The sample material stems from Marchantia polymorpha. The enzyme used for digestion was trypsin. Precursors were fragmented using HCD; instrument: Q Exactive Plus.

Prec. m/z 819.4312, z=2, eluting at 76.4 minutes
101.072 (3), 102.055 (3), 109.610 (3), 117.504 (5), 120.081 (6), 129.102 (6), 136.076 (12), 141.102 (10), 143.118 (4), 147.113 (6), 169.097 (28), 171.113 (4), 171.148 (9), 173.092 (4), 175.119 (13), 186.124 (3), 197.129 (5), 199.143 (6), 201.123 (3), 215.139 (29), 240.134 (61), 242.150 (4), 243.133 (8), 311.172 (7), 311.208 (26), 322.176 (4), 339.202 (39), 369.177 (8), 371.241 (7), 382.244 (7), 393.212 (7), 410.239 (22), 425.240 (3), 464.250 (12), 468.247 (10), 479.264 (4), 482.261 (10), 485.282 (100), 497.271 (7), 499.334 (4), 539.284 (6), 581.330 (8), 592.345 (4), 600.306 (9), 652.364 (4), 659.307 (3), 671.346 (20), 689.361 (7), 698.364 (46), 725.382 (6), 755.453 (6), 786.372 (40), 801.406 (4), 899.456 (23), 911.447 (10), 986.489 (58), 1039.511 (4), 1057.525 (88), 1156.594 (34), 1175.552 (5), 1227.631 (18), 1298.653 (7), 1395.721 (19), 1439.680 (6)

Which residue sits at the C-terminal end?
Arginine [R].

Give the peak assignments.
175.119 is y1 +R; 485.282 is y4 +PNV; 600.306 is y5 +D; 671.346 is y6 +A; 786.372 is y7 +D; 899.456 is y8 +L; 986.489 is y9 +S; 1057.525 is y10 +A; 1156.594 is y11 +V; 1227.631 is y12 +A; 1395.721 is y14 +PA; 698.364 is y14^2; 243.133 is b2 +EI; 482.261 is b5 +PAA; 581.330 is b6 +V; 652.364 is b7 +A; 1039.511 is y10-H2O; 689.361 is y14-H2O^2; 322.176 is b3-H2O; 393.212 is b4-H2O; 464.250 is b5-H2O; 102.055 is a1; 215.139 is a2; 141.102 is internal-PA-CO; 143.118 is internal-AV-CO; 169.097 is internal-PA; 171.113 is internal-AV; 201.123 is internal-SL; 240.134 is internal-PAA; 242.150 is internal-AAV; 311.172 is internal-PNV; 339.202 is internal-PAAV; 410.239 is internal-PAAVA; 497.271 is internal-PAAVAS

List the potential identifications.
EIPAAVASLDADPNVR
Confidence: 99%